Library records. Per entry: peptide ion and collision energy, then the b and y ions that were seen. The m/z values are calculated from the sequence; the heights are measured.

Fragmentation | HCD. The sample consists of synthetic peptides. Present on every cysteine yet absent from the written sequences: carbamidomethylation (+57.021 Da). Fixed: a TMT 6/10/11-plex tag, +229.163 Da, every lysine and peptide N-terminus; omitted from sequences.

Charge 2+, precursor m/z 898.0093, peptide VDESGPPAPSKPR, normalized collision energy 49
175.119: 210 y1; 272.172: 280 y2; 329.239: 290 b1; 444.266: 999 b2; 491.306: 20 y7++; 573.308: 330 b3; 629.430: 60 y3; 660.340: 200 b4
716.462: 20 y4; 717.362: 250 b5; 813.514: 120 y5; 814.414: 90 b6; 884.552: 30 y6; 911.467: 20 b7; 981.604: 70 y7; 1078.657: 80 y8
1135.678: 40 y9; 1222.711: 60 y10; 1351.753: 30 y11; 1466.780: 20 y12

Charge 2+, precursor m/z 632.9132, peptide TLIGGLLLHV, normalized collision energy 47
255.145: 470 y2; 331.218: 330 b1; 368.229: 20 y3; 444.302: 480 b2; 557.386: 270 b3; 614.407: 220 b4; 671.429: 999 b5; 784.513: 500 b6
897.597: 100 b7

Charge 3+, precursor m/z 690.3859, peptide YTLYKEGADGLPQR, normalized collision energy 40
175.119: 380 y1; 303.178: 20 y2; 393.234: 200 b1; 400.230: 210 y3; 494.281: 210 b2; 513.314: 40 y4; 564.347: 100 b5++; 570.336: 999 y5
607.365: 170 b3; 628.868: 100 b6++; 650.365: 50 y10++; 657.379: 70 b7++; 685.363: 60 y6; 692.897: 50 b8++; 731.896: 60 y11++; 750.411: 410 b9++
756.400: 30 y7; 770.429: 130 b4; 778.922: 400 b10++; 788.438: 60 y12++; 813.421: 210 y8; 835.464: 100 b11++; 838.962: 90 y13++; 942.464: 120 y9
948.019: 50 b13++; 1299.722: 30 y10; 1462.785: 20 y11

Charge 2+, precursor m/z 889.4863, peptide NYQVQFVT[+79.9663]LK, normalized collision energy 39
344.213: 769 b1; 376.276: 639 y1; 489.360: 420 y2; 507.276: 480 b2; 635.335: 999 b3; 636.352: 190 y8++; 734.403: 460 b4; 862.462: 519 b5
1009.530: 260 b6; 1108.599: 90 b7

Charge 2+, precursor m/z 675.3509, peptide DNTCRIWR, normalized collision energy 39
175.119: 999 y1; 345.197: 410 b1; 361.198: 180 y2; 438.713: 160 b5++; 459.240: 230 b2; 474.282: 180 y3; 503.256: 130 y7++; 560.288: 240 b3
720.318: 170 b4; 876.419: 50 b5

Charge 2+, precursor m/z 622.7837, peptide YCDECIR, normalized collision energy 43
175.119: 999 y1; 288.203: 100 y2; 393.234: 350 b1; 448.234: 410 y3; 553.264: 180 b2; 577.276: 849 y4; 668.291: 809 b3; 797.334: 529 b4
852.334: 100 y6; 957.364: 150 b5

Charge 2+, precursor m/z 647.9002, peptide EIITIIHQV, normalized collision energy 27
246.145: 130 y2; 359.213: 10 b1; 383.204: 360 y3; 472.297: 20 b2; 496.288: 50 y4; 525.331: 569 b7++; 585.381: 30 b3; 589.361: 999 b8++
686.429: 70 b4; 799.513: 220 b5; 912.597: 500 b6; 936.588: 10 y8; 1049.656: 100 b7

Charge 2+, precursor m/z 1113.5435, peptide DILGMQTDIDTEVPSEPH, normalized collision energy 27
156.077: 90 y1; 253.130: 969 y2; 345.197: 60 b1; 382.172: 40 y3; 458.281: 80 b2; 469.204: 30 y4; 566.257: 999 y5; 571.365: 140 b3
628.387: 50 b4; 665.325: 140 y6; 759.427: 80 b5; 794.368: 20 y7; 887.486: 80 b6; 895.416: 90 y8; 988.534: 40 b7; 1010.443: 20 y9
1103.560: 160 b8; 1123.527: 40 y10; 1216.645: 90 b9; 1331.671: 130 b10; 1339.601: 10 y12; 1432.719: 20 b11; 1561.762: 130 b12; 1655.722: 20 y15
1660.830: 260 b13; 1973.958: 50 b16

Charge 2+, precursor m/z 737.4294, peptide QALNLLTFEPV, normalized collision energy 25
118.086: 30 y1; 215.139: 999 y2; 344.182: 40 y3; 491.250: 20 y4; 656.393: 30 b4; 769.477: 100 b5; 882.561: 190 b6; 983.609: 140 b7
1130.677: 70 b8; 1259.720: 649 b9